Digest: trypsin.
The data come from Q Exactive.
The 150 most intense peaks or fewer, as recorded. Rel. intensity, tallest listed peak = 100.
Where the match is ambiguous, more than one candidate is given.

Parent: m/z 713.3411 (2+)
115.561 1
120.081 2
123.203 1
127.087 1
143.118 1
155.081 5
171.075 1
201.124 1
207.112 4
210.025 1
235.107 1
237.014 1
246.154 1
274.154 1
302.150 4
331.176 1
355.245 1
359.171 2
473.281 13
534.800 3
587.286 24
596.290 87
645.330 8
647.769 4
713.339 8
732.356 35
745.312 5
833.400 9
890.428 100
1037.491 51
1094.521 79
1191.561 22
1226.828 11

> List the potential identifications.
SFPGFGTSGDINAR 0.99

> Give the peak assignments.
120.08 [immonium F]; 127.09 [internal PG-CO]; 155.08 [internal PG]; 207.11 [a2]; 235.11 [b2]; 246.15 [y2]; 302.15 [internal FPG]; 359.17 [internal PGFG]; 473.28 [y4]; 587.29 [y12-H2O(2+)]; 596.29 [y12(2+)]; 645.33 [y6]; 713.34 [precursor(2+)]; 732.36 [y7]; 833.40 [y8]; 890.43 [y9]; 1037.49 [y10]; 1094.52 [y11]; 1191.56 [y12]

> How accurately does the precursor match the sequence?
-0.6 ppm, based on a calculated m/z of 713.3415.